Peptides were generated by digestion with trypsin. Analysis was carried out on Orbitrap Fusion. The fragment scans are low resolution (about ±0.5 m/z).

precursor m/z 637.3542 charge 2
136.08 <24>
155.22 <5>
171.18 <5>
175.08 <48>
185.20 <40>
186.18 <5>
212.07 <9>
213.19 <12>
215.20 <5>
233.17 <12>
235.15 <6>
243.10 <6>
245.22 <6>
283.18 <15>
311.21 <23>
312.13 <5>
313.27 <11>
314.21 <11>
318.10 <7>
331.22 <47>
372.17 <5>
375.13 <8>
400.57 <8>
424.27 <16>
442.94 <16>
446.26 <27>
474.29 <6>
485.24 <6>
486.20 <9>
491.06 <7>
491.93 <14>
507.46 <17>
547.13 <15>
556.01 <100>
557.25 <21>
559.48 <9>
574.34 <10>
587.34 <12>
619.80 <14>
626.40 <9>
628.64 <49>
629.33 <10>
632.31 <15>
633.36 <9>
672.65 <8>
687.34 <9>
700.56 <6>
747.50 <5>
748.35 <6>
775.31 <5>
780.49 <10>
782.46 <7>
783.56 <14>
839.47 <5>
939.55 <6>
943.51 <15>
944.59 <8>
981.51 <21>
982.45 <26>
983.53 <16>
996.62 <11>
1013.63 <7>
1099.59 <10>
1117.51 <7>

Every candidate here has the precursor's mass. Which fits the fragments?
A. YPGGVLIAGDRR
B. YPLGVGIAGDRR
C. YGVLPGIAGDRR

Candidate A.

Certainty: near certain
Assignments:
175.08	y1
331.22	y2
446.26	y3
574.34	y5
687.34	y6
1013.63	y10
507.46	y10²⁺
556.01	y11²⁺
318.10	b3
375.13	b4
474.29	b5
587.34	b6
700.56	b7
943.51	b10
1099.59	b11
313.27	y2-H2O
485.24	y4-H2O
486.20	y4-NH3
782.46	y7-H2O
939.55	y9-NH3
243.10	b2-H2O
233.17	a2
628.64	p-H2O²⁺
944.59	b10 13C